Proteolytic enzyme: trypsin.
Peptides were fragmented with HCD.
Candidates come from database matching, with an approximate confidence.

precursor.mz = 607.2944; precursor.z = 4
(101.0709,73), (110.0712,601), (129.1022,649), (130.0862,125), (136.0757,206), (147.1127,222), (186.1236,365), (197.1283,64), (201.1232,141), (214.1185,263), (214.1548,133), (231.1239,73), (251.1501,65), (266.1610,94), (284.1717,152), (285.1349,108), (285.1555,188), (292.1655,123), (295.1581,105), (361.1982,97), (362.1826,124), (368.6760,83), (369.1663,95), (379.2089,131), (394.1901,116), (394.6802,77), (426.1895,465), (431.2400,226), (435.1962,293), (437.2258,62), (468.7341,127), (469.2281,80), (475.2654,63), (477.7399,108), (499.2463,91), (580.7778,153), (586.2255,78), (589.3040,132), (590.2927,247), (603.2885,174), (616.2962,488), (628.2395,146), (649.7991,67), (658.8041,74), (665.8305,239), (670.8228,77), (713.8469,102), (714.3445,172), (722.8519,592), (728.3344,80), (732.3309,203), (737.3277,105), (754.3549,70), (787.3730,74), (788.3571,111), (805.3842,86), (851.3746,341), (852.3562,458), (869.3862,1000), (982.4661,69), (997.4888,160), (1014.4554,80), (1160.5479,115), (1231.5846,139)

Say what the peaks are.
147.1127: y1+ +K
284.1717: y2+ +H
431.2400: y3+ +F
603.2885: y5+ +GD
732.3309: y6+ +E
997.4888: y8+ +KH
499.2463: y8++
1160.5479: y9+ +Y
580.7778: y9++
1231.5846: y10+ +A
616.2962: y10++
665.8305: y11++ +V
722.8519: y12++ +N
379.2089: b3+ +QIH
754.3549: b6+ +LDM(+15.99)
869.3862: b7+ +D
435.1962: b7++
982.4661: b8+ +I
129.1022: y1-H2O+
130.0862: y1-NH3+
266.1610: y2-H2O+
713.8469: y12-H2O++
714.3445: y12-NH3++
361.1982: b3-H2O+
362.1826: b3-NH3+
475.2654: b4-NH3+
589.3040: b5-H2O+
590.2927: b5-NH3+
295.1581: b5-H2O++
737.3277: b6-NH3+
368.6760: b6-H2O++
369.1663: b6-NH3++
805.3842: b7-CH4SO+
851.3746: b7-H2O+
852.3562: b7-NH3+
426.1895: b7-H2O++
101.0709: a1+
214.1548: a2+
186.1236: internal-NV-CO
214.1185: internal-NV
251.1501: internal-IH
285.1349: internal-FH
285.1555: internal-NVA
292.1655: internal-YK
110.0712: imm H
136.0757: imm Y

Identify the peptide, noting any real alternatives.
QIHLDM(+15.99)DINVAYKHEGDFHK
Probability: 99%
Other contenders: -

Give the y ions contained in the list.
y1, y2, y3, y5, y6, y8, y9, y10, y11 and y12.

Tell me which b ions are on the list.
b3, b6, b7 and b8.